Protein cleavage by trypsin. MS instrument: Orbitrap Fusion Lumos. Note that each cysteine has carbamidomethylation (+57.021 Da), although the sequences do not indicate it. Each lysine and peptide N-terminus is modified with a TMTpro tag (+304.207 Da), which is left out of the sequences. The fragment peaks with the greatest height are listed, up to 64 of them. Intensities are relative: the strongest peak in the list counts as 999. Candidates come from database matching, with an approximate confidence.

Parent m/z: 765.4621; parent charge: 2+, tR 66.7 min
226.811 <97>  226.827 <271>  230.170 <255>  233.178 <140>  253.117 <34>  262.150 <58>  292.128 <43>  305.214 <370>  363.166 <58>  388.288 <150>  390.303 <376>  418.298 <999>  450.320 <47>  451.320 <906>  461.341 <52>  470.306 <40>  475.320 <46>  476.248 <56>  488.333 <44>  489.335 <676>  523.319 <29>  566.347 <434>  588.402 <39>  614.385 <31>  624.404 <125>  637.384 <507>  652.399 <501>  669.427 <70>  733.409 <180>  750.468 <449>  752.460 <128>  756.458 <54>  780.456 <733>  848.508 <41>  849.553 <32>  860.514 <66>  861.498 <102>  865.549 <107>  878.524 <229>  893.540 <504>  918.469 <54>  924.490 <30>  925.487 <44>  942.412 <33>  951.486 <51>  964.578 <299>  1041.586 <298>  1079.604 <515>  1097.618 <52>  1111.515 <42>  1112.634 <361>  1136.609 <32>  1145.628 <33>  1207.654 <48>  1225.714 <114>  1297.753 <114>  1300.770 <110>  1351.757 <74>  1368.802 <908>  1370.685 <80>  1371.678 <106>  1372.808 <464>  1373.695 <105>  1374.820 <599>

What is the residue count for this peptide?
The peptide is 8 residues long.

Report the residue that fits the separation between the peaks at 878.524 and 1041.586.
Observed 163.062, residue mass 163.063, matched to tyrosine (Y).

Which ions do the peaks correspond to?
292.128,internal-YQ
305.214,cleaved tag
363.166,internal-AYQ
390.303,a1
418.298,b1
451.320,y1
461.341,a2
476.248,internal-AYQL
489.335,b2
566.347,y2
624.404,a3
637.384,y3
652.399,b3
750.468,y4
752.460,a4
756.458,precursor-H2O^2+
780.456,b4
860.514,y5-H2O
861.498,y5-NH3
865.549,a5
878.524,y5
893.540,b5
964.578,b6
1041.586,y6
1079.604,b7
1112.634,y7

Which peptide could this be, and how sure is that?
LAYQLADK, probability 99%

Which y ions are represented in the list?
y1, y2, y3, y4, y5, y6 and y7.